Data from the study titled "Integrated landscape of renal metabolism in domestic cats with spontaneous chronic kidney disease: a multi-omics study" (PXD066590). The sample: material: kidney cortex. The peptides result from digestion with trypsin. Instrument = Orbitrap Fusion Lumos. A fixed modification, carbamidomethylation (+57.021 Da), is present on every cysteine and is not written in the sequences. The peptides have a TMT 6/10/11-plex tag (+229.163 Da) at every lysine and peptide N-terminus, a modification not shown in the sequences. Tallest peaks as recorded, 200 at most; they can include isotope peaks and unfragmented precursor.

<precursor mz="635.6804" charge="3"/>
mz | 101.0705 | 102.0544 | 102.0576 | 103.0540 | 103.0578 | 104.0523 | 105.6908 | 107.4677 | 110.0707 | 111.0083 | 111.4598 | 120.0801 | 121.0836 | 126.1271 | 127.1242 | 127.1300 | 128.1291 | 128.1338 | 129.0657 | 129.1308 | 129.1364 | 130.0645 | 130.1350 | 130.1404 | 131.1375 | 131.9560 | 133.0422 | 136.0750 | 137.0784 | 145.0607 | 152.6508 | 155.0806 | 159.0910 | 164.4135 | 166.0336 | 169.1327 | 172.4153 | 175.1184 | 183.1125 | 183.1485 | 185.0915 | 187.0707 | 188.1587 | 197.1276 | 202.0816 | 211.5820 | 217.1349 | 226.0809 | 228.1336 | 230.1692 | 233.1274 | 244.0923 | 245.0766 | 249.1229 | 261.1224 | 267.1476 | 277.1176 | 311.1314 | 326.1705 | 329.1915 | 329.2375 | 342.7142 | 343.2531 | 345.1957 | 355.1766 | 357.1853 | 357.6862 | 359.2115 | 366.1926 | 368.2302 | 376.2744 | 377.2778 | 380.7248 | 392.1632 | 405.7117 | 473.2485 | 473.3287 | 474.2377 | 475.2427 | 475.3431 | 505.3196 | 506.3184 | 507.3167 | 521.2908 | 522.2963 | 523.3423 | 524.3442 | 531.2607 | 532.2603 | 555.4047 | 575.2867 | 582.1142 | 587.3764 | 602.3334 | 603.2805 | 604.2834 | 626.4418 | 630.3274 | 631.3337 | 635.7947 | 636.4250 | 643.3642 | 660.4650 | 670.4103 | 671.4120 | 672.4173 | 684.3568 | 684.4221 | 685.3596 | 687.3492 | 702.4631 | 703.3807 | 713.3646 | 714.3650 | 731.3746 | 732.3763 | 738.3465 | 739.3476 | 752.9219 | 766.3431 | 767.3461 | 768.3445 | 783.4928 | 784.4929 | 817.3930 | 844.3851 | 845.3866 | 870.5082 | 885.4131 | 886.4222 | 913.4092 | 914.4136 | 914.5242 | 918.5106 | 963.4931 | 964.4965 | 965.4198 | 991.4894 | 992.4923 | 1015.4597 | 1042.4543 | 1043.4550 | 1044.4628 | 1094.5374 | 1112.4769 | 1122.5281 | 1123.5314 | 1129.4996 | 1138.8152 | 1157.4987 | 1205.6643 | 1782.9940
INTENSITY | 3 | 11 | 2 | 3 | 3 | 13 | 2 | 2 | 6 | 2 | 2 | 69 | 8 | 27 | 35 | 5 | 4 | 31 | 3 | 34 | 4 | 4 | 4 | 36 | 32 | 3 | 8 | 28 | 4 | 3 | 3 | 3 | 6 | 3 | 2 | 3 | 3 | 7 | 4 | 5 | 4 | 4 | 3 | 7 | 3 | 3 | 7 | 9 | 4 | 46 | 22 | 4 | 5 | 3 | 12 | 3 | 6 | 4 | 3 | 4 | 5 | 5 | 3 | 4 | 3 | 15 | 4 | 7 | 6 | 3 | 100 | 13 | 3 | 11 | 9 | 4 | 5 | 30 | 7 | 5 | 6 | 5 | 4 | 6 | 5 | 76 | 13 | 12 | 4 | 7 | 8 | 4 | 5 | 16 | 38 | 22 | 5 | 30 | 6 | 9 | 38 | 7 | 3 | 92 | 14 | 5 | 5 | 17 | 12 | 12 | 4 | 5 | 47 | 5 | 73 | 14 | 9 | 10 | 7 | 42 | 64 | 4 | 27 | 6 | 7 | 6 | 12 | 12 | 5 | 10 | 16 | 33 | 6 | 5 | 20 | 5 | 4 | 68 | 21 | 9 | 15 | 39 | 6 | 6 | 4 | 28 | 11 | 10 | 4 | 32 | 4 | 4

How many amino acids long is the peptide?
Length: 12 residues.

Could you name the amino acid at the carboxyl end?
It is lysine (K).

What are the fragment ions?
Imm-E 102.0544, Imm-E+i 103.0578, Imm-M 104.0523, Imm-F 120.0801, Imm-F+i 121.0836, reporter 126.1271, reporter 127.1242, reporter 127.1300, reporter 128.1291, reporter 128.1338, reporter 129.1308, reporter 129.1364, reporter 130.1350, reporter 130.1404, reporter 131.1375, Imm-Y 136.0750, Imm-Y+i 137.0784, tag ion 230.1692, internal PY-28 233.1274, internal PY 261.1224, b1 359.2115, y1 376.2744, y1+i 377.2778, internal PYM 392.1632, b2 474.2377, b2+i 475.2427, y2 523.3423, y2+i 524.3442, b3 531.2607, b3+i 532.2603, a4 602.3334, b4 630.3274, b4+i 631.3337, y3 670.4103, y3+i 671.4120, y3+2i 672.4173, a5 703.3807, b5-18 713.3646, b5-18+i 714.3650, b5 731.3746, b5+i 732.3763, y4 783.4928, y4+i 784.4929, a7 963.4931, a7+i 964.4965, b7 991.4894, b7+i 992.4923, a8 1094.5374, b8 1122.5281, b8+i 1123.5314

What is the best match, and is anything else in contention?
  EDGVTPYMIFFK	very high, 99%

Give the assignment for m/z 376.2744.
The peak at m/z 376.2744 is the ion y1, which here means the last residue (K), charge 1+.